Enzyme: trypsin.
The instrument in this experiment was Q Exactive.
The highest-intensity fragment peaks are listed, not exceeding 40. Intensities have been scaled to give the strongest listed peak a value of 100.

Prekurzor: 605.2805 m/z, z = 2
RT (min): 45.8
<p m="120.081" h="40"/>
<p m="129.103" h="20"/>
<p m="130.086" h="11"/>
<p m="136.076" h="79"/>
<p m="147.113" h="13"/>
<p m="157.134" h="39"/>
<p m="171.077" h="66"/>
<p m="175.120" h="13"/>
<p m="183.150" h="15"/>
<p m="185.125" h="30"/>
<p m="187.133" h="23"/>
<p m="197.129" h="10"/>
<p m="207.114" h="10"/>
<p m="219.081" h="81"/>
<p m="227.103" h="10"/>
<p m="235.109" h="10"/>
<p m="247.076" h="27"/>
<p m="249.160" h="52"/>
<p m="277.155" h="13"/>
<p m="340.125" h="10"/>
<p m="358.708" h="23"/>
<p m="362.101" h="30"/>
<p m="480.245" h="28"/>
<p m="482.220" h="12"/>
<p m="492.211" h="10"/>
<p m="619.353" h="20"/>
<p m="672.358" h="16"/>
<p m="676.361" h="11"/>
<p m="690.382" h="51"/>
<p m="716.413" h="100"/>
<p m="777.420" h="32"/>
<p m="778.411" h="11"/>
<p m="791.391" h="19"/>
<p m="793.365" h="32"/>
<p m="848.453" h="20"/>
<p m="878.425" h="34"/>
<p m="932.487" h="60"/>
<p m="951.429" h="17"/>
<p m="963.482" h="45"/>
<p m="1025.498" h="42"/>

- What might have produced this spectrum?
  {"DMDASPIGFEK": 0.99}

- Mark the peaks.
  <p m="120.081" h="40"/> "imm. F"
<p m="129.103" h="20"/> "y1-H2O"
<p m="130.086" h="11"/> "y1-NH3"
<p m="136.076" h="79"/> "n/a"
<p m="147.113" h="13"/> "y1"
<p m="157.134" h="39"/> "n/a"
<p m="171.077" h="66"/> "n/a"
<p m="175.120" h="13"/> "n/a"
<p m="183.150" h="15"/> "n/a"
<p m="185.125" h="30"/> "n/a"
<p m="187.133" h="23"/> "n/a"
<p m="197.129" h="10"/> "n/a"
<p m="207.114" h="10"/> "n/a"
<p m="219.081" h="81"/> "a2"
<p m="227.103" h="10"/> "n/a"
<p m="235.109" h="10"/> "n/a"
<p m="247.076" h="27"/> "b2"
<p m="249.160" h="52"/> "n/a"
<p m="277.155" h="13"/> "n/a"
<p m="340.125" h="10"/> "n/a"
<p m="358.708" h="23"/> "n/a"
<p m="362.101" h="30"/> "b3"
<p m="480.245" h="28"/> "y4"
<p m="482.220" h="12"/> "n/a"
<p m="492.211" h="10"/> "n/a"
<p m="619.353" h="20"/> "n/a"
<p m="672.358" h="16"/> "n/a"
<p m="676.361" h="11"/> "n/a"
<p m="690.382" h="51"/> "y6"
<p m="716.413" h="100"/> "n/a"
<p m="777.420" h="32"/> "y7"
<p m="778.411" h="11"/> "n/a"
<p m="791.391" h="19"/> "n/a"
<p m="793.365" h="32"/> "n/a"
<p m="848.453" h="20"/> "y8"
<p m="878.425" h="34"/> "n/a"
<p m="932.487" h="60"/> "n/a"
<p m="951.429" h="17"/> "n/a"
<p m="963.482" h="45"/> "y9"
<p m="1025.498" h="42"/> "n/a"

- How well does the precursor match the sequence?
  Error +6.7 ppm vs. calculated m/z 605.2764.